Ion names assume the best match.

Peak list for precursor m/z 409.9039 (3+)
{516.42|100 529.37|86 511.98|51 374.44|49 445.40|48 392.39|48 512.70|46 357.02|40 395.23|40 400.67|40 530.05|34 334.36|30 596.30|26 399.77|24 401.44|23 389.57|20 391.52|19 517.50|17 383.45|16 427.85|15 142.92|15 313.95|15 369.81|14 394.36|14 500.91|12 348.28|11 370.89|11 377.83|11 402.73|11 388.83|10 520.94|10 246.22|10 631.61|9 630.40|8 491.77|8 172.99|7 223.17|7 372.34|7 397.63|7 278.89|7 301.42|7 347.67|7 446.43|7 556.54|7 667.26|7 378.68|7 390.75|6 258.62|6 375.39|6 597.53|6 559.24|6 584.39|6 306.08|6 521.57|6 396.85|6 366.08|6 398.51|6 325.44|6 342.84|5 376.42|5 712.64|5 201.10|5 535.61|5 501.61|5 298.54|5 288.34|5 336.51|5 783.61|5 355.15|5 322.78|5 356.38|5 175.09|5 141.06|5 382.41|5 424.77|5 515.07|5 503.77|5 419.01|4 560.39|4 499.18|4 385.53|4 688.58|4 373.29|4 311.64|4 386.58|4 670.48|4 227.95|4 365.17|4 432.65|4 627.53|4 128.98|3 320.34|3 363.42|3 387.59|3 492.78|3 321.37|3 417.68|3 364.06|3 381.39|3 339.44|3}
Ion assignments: y2+ 246.22, y3+ 374.44, y4+ 445.40, y5+ 516.42, y9++ 500.91, y9+++ 334.36, y10++ 529.37, b5+ 584.39, b6+ 712.64, b6++ 357.02, b7+ 783.61, b7++ 392.39, b7-H2O++ 383.45, b8++ or y8-H2O++ 427.85, y3+ 13C 375.39, y4+ 13C 446.43, y5+ 13C 517.50
Matches: {"[Carbamidomethyl]-LGKEVQAAQAR": 0.60, "LGKE[Carbamidomethyl]VQAAQAR": 0.05, "other": 0.35}
Observed mass: 1226.690 Da

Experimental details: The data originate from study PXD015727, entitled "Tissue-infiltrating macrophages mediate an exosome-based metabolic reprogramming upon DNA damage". Organism(s): Mus musculus. The proteins had been digested by trypsin. The instrument was LTQ Orbitrap. Fragment m/z values are accurate only to about 0.5.